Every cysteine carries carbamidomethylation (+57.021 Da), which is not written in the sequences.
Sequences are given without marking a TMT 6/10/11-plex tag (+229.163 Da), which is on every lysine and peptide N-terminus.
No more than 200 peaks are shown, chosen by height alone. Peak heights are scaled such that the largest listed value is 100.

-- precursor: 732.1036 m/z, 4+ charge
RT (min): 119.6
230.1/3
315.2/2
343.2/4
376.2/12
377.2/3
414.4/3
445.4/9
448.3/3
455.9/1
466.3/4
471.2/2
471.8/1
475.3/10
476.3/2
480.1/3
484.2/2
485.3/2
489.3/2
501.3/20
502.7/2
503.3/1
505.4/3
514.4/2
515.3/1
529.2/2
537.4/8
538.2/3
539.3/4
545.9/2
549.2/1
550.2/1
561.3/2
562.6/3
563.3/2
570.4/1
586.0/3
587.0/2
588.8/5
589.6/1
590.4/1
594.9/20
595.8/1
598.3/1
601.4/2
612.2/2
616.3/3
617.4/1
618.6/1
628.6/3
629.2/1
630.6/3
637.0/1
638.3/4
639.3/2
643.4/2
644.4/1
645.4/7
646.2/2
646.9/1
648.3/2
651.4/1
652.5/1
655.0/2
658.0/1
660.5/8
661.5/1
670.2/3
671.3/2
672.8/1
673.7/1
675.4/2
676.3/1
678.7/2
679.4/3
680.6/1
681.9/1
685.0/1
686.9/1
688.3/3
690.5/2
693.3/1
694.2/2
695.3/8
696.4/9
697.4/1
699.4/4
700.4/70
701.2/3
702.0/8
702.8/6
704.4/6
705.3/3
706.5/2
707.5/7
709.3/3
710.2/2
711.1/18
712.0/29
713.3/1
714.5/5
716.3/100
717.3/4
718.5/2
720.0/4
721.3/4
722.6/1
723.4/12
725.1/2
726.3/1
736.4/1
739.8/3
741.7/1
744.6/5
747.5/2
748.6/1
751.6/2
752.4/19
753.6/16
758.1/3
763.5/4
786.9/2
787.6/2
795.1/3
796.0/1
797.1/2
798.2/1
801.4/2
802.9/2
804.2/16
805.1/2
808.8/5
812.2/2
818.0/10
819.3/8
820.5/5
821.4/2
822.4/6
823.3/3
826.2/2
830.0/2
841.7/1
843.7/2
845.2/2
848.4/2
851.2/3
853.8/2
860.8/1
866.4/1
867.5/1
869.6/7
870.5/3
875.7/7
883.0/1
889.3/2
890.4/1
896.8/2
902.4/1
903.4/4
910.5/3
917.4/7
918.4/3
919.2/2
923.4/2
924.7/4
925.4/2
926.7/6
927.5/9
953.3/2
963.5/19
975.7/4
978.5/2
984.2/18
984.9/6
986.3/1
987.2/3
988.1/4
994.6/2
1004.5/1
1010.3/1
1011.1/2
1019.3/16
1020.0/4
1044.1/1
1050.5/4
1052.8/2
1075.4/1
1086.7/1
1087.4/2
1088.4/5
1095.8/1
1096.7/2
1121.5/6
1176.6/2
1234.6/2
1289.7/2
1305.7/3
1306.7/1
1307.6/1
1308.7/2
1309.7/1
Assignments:
* 376.2 = y1
* 475.3 = y2
* 638.3 = y3
* 695.3 = y4
* 752.4 = y5
* 445.4 = y6²⁺
* 1176.6 = y9
* 711.1 = y11²⁺
* 804.2 = y12²⁺
* 984.2 = y15²⁺
* 448.3 = b2
* 822.4 = b5
* 537.4 = b7²⁺
* 594.9 = b8²⁺
* 1019.3 = b15²⁺
* 818.0 = b19³⁺
* 377.2 = y1 M+1
* 476.3 = y2 M+1
* 639.3 = y3 M+1
* 823.3 = b5 M+1
Possible peptides: {"AM[Oxidation]TWSHNDMWMLTADHGGYVK": "99%"}
Modifications: oxidation on M2; Calculated mass: 2924.3814 Da; Mass error: +1.3 ppm; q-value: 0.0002

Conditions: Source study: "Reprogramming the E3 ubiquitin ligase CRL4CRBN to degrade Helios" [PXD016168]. The specimen is from Homo sapiens. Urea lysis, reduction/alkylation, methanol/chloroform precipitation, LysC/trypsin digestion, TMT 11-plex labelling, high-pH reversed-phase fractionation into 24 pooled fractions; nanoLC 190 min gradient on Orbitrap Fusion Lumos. The sample: run type: fraction series; strain: Jurkat; material: cells; health: T-cell acute lymphoblastic leukemia cell line; time: 4 hours; tmt channels: vehicle (DMSO) x3, ALV1 1 µM, ALV2 1 µM; fraction: 4. The peptides result from digestion with trypsin. The mass spectrometer used was Orbitrap Fusion Lumos, with CID as the fragmentation method. Fragment masses are of low resolution, good to about 0.5 m/z.